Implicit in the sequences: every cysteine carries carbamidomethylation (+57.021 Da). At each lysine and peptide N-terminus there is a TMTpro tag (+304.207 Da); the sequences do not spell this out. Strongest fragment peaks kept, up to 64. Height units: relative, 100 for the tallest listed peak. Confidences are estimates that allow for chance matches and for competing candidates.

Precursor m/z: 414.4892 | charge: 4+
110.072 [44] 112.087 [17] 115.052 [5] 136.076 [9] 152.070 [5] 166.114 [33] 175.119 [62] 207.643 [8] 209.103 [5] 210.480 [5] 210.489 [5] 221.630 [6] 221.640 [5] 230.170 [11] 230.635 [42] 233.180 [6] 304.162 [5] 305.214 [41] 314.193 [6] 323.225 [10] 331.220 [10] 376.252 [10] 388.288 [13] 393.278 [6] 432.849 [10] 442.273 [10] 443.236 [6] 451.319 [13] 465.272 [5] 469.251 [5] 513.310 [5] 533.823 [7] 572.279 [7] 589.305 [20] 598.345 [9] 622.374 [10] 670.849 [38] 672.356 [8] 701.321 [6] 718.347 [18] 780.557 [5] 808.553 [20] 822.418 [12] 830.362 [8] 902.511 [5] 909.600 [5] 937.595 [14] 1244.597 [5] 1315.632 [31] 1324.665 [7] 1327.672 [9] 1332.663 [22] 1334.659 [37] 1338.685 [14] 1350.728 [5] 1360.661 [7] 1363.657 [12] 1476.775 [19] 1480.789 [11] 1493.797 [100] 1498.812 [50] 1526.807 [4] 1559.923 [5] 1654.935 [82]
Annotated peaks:
- y_1 +R, 175.119
- y_2 +R, 331.220
- y_2++, 166.114
- y_3++ +E, 230.635
- y_4 +E, 589.305
- y_5 +E, 718.347
- b_1 +A, 376.252
- b_2 +K, 808.553
- b_3 +E, 937.595
- b_4++ +E, 533.823
- b_5++ +E, 598.345
- y_2-NH3, 314.193
- y_3-NH3, 443.236
- y_3-H2O++, 221.630
- y_4-NH3, 572.279
- y_5-NH3, 701.321
- y_6-NH3, 830.362
- a_2, 780.557
- a_3, 909.600
- precursor, 1654.935
- immonium R-NH3, 112.087
- intact tag, 305.214
Shortlist:
1. AKEEEERR - almost certain, 99%
Precursor error: -1.1 ppm; Explained intensity: 42%; Bonds covered: 7 of 7; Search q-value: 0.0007; Source protein: DDRGK domain-containing protein 1 (DDRGK1, A0A9F2RD43); Location: 157-164; Protein's organism: Python bivittatus; Precursor neutral mass: 1653.928 Da; Order not shown by the fragments: none

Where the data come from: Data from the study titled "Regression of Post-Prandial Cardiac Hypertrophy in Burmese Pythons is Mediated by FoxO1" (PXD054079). organism=Python bivittatus. Protease for the digest: trypsin. The instrument used was Q Exactive HF-X. Where isotope peaks gave a fragment's charge, it was converted to its singly charged m/z.